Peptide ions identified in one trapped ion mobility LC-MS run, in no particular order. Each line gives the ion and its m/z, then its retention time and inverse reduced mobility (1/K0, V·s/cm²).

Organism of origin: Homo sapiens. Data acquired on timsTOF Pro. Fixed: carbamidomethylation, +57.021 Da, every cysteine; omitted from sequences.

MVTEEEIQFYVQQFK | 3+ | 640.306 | 86.8 min | 0.903
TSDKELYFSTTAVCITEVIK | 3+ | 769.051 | 79.1 min | 0.932
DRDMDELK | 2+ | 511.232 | 21.1 min | 0.830
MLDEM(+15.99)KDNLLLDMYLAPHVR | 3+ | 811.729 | 82.3 min | 1.060
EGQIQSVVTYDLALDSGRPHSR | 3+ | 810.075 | 58.2 min | 1.002
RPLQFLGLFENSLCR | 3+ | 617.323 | 83.9 min | 0.854
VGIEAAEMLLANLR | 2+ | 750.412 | 98.2 min | 1.030
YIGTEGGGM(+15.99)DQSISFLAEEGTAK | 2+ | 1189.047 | 64.5 min | 1.277
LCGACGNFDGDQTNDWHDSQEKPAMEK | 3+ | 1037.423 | 41.1 min | 1.036
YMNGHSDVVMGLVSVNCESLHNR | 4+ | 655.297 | 63.6 min | 0.920
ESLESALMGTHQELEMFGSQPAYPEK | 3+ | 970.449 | 82.6 min | 1.164
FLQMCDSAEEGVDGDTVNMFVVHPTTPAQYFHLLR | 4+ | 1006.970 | 94.9 min | 1.131
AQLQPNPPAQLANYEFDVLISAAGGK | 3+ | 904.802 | 103.7 min | 1.078
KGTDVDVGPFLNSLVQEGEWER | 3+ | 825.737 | 87.8 min | 0.952
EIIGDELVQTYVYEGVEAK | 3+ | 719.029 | 85.1 min | 0.978
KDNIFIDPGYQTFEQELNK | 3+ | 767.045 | 74.6 min | 0.921
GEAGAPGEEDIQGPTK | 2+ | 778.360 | 32.3 min | 0.990
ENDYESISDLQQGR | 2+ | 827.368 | 46.6 min | 1.054
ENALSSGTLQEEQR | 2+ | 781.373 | 34.5 min | 1.002
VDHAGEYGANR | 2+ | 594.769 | 9.9 min | 0.867
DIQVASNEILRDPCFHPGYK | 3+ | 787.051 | 61.0 min | 0.997
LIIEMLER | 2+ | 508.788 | 69.2 min | 0.865
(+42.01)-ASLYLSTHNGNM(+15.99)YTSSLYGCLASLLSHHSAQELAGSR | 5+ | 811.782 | 83.7 min | 1.002
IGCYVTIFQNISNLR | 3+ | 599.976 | 87.4 min | 0.890
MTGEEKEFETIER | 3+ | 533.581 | 39.1 min | 0.811
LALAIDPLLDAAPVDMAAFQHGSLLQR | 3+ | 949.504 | 104.0 min | 1.154
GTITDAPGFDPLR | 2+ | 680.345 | 61.5 min | 0.985
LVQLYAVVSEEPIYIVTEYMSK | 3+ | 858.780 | 108.8 min | 0.984
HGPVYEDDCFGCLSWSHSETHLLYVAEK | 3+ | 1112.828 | 69.0 min | 1.105